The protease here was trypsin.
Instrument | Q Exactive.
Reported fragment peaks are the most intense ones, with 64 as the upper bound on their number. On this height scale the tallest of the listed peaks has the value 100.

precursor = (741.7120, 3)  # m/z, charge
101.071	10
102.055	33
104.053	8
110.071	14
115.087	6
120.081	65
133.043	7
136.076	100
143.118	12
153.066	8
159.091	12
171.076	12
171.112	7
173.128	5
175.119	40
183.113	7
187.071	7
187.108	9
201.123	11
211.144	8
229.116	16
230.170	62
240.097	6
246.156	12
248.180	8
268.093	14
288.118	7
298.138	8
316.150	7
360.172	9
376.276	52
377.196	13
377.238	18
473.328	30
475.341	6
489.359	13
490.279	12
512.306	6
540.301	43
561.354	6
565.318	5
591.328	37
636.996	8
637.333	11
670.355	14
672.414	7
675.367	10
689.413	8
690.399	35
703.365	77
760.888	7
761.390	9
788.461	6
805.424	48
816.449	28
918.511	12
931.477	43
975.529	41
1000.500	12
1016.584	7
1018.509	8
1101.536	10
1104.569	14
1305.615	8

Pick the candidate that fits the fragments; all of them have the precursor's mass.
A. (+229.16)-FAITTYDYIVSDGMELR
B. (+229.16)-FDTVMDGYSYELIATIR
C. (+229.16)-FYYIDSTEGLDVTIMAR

C

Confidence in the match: 0.99
Assigned peaks: 175.119 (y1+), 246.156 (y2+), 377.196 (y3+), 490.279 (y4+), 591.328 (y5+), 690.399 (y6+), 805.424 (y7+), 918.511 (y8+), 975.529 (y9+), 1104.569 (y10+), 760.888 (y14++), 377.238 (b1+), 540.301 (b2+), 703.365 (b3+), 816.449 (b4+), 931.477 (b5+), 1018.509 (b6+), 1305.615 (b9+), 360.172 (y3-NH3+), 1000.500 (b6-H2O+), 1101.536 (b7-H2O+), 512.306 (a2+), 675.367 (a3+), 143.118 (int(GL-CO)), 171.112 (int(GL)), 173.128 (int(VT-CO)), 183.113 (int(VT-H2O)), 187.071 (int(EG)), 201.123 (int(VT)), 288.118 (int(TEG)), 298.138 (int(IDS-H2O)), 316.150 (int(IDS)), 102.055 (immonium E), 104.053 (immonium M), 120.081 (immonium F), 136.076 (immonium Y), 230.170 (whole tag), 761.390 (y14++ 13C)